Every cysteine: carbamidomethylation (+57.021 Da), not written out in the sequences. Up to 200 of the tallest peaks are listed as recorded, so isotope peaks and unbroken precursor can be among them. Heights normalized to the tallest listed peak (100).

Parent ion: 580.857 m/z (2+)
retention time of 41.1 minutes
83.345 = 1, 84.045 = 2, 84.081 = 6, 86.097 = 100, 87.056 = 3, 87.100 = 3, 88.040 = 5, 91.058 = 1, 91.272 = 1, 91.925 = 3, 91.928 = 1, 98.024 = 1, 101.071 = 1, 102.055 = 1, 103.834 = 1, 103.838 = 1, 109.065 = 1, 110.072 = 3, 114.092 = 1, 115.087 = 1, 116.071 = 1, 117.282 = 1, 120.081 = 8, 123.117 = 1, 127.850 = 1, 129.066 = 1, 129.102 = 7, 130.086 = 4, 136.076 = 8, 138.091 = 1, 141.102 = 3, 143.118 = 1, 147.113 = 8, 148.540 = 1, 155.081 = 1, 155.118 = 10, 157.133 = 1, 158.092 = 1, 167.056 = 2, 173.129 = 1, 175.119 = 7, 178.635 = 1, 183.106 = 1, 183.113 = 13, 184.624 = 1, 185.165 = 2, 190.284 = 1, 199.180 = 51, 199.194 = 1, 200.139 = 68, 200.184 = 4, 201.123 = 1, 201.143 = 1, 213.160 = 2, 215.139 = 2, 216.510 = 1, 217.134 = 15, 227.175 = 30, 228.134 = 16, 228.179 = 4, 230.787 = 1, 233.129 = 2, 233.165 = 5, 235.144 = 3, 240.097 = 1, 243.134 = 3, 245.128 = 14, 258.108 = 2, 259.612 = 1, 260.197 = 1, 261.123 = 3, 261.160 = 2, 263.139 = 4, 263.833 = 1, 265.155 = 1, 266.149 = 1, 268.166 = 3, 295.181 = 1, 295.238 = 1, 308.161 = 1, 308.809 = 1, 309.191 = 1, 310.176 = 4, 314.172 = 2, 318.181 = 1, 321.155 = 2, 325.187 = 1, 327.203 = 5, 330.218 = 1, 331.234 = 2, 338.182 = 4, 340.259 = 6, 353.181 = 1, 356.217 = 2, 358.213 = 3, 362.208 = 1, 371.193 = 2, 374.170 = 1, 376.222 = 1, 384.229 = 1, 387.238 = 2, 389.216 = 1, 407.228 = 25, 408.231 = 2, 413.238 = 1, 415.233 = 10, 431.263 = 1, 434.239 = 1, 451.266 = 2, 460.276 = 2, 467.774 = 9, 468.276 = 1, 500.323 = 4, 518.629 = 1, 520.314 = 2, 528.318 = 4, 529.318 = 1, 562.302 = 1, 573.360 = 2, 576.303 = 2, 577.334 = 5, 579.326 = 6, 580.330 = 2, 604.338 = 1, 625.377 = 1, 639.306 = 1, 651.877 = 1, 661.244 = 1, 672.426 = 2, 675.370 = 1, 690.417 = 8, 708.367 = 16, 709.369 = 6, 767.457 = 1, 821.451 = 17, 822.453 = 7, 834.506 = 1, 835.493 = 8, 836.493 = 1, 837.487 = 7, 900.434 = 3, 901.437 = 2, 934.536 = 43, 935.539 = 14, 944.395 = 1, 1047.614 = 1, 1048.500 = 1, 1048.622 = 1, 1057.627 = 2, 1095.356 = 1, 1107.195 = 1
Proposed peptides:
1) LILLEQLYR: 95%
Mods: none; Elemental formula: C55H93N13O14; Calculated mass: 1159.6965 Da; Matched intensity: 49%; Cleavages seen: 7 of 8; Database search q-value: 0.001; Residues whose order the peaks leave open: E5-Q6
Peak assignments: imm. L/I = 86.097, a2 = 199.180, y7 = 934.536, b2 = 227.175, y6 = 821.451, y5 = 708.367, y7 isotope = 935.539, y7(2+) = 467.774, imm. Y = 136.076, y6 isotope = 822.453, y1 = 175.119, b3 = 340.259, y5 isotope = 709.369, a2 isotope = 200.184, b2 isotope = 228.179, y2 = 338.182, imm. L/I isotope = 87.100, internal LE = 243.134, y3 = 451.266, y2-NH3 = 321.155, imm. E-H2O = 84.045, internal LLE = 356.217, internal LEQ = 371.193, internal EQ = 258.108, internal LE-CO = 215.139, y8 isotope = 1048.622, imm. E = 102.055, internal LEQ-H2O = 353.181, imm. Q = 101.071, y1-NH3 = 158.092, y8 = 1047.614, y3-NH3 = 434.239, y7(2+) isotope = 468.276, y4-NH3 = 562.302, internal EQ-H2O = 240.097
Probably co-isolated: NLPFIGIPYK, charge 2, m/z 581.34; its peaks: y1 = 147.113, b2 = 228.134, y2 = 310.176, b3 = 325.187, y3 = 407.228, y4 = 520.314, y5 = 577.334, y6 = 690.417, y7 = 837.487

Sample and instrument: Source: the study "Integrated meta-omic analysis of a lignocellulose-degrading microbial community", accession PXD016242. Sample conditions: organism: SEM1b microbial consortium (Ruminiclostridium thermocellum, Coprothermobacter proteolyticus, Methanothermobacter thermautotrophicus and others); material: cells from culture; medium: spruce cellulose medium; time: 13 h. The peptides result from digestion with trypsin. Note that the data were acquired on Q Exactive with HCD fragmentation.